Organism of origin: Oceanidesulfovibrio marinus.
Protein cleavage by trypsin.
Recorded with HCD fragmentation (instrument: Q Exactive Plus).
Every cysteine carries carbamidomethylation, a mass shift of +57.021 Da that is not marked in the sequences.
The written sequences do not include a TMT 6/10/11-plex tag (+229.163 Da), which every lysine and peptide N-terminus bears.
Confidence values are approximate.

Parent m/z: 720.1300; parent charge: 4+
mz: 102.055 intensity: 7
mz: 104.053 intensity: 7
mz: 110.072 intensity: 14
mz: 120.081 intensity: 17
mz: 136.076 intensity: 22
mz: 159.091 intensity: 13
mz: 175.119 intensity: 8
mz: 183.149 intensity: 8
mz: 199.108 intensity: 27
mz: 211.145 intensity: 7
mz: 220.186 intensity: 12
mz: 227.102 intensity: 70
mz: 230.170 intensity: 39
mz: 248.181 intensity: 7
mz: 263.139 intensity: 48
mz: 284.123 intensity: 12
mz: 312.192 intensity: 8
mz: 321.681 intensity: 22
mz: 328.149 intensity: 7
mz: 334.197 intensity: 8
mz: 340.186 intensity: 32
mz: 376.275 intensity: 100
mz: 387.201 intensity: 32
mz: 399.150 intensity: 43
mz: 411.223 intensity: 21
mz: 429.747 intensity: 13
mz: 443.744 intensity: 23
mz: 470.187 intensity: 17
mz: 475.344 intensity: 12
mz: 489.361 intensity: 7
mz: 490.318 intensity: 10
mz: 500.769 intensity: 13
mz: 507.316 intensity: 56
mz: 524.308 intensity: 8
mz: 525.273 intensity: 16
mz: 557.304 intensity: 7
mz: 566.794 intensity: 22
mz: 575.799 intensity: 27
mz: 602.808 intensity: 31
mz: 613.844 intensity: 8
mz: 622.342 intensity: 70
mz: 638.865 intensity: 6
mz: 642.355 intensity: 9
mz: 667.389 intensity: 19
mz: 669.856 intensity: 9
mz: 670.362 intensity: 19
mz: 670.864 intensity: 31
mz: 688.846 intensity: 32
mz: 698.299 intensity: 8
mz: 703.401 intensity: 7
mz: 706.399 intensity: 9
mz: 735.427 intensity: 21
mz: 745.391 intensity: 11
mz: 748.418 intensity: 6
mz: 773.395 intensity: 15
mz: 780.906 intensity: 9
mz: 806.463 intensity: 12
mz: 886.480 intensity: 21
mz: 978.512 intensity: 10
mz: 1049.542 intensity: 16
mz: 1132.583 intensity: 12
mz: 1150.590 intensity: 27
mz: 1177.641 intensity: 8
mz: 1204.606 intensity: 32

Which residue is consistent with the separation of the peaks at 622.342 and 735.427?
The gap amounts to 113.085; the matching residue is leucine or isoleucine (L/I) at residue mass 113.084.

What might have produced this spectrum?
1. HFQMIYTPEIALPEGDALDMK	99%

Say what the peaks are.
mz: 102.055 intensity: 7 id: imm(E)
mz: 104.053 intensity: 7 id: imm(M)
mz: 110.072 intensity: 14 id: imm(H)
mz: 120.081 intensity: 17 id: imm(F)
mz: 136.076 intensity: 22 id: imm(Y)
mz: 159.091 intensity: 13 id: ?
mz: 175.119 intensity: 8 id: ?
mz: 183.149 intensity: 8 id: internal LP-CO
mz: 199.108 intensity: 27 id: internal TP
mz: 211.145 intensity: 7 id: internal LP
mz: 220.186 intensity: 12 id: ?
mz: 227.102 intensity: 70 id: internal PE
mz: 230.170 intensity: 39 id: tag ion
mz: 248.181 intensity: 7 id: ?
mz: 263.139 intensity: 48 id: ?
mz: 284.123 intensity: 12 id: internal PEG
mz: 312.192 intensity: 8 id: ?
mz: 321.681 intensity: 22 id: b3(2+)
mz: 328.149 intensity: 7 id: internal TPE
mz: 334.197 intensity: 8 id: ?
mz: 340.186 intensity: 32 id: internal PEI
mz: 376.275 intensity: 100 id: y1
mz: 387.201 intensity: 32 id: b4(2+)
mz: 399.150 intensity: 43 id: internal PEGD
mz: 411.223 intensity: 21 id: internal PEIA
mz: 429.747 intensity: 13 id: ?
mz: 443.744 intensity: 23 id: b5(2+)
mz: 470.187 intensity: 17 id: internal PEGDA
mz: 475.344 intensity: 12 id: ?
mz: 489.361 intensity: 7 id: ?
mz: 490.318 intensity: 10 id: ?
mz: 500.769 intensity: 13 id: ?
mz: 507.316 intensity: 56 id: y2
mz: 524.308 intensity: 8 id: internal PEIAL
mz: 525.273 intensity: 16 id: b6(2+)
mz: 557.304 intensity: 7 id: ?
mz: 566.794 intensity: 22 id: b7-H2O(2+)
mz: 575.799 intensity: 27 id: b7(2+)
mz: 602.808 intensity: 31 id: y9(2+)
mz: 613.844 intensity: 8 id: ?
mz: 622.342 intensity: 70 id: y3
mz: 638.865 intensity: 6 id: ?
mz: 642.355 intensity: 9 id: b3
mz: 667.389 intensity: 19 id: ?
mz: 669.856 intensity: 9 id: ?
mz: 670.362 intensity: 19 id: ?
mz: 670.864 intensity: 31 id: ?
mz: 688.846 intensity: 32 id: b9(2+)
mz: 698.299 intensity: 8 id: ?
mz: 703.401 intensity: 7 id: ?
mz: 706.399 intensity: 9 id: ?
mz: 735.427 intensity: 21 id: y4
mz: 745.391 intensity: 11 id: b10(2+)
mz: 748.418 intensity: 6 id: ?
mz: 773.395 intensity: 15 id: b4
mz: 780.906 intensity: 9 id: b11(2+)
mz: 806.463 intensity: 12 id: y5
mz: 886.480 intensity: 21 id: b5
mz: 978.512 intensity: 10 id: y7
mz: 1049.542 intensity: 16 id: b6
mz: 1132.583 intensity: 12 id: b7-H2O
mz: 1150.590 intensity: 27 id: b7
mz: 1177.641 intensity: 8 id: ?
mz: 1204.606 intensity: 32 id: y9

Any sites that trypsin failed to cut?
No missed cleavages.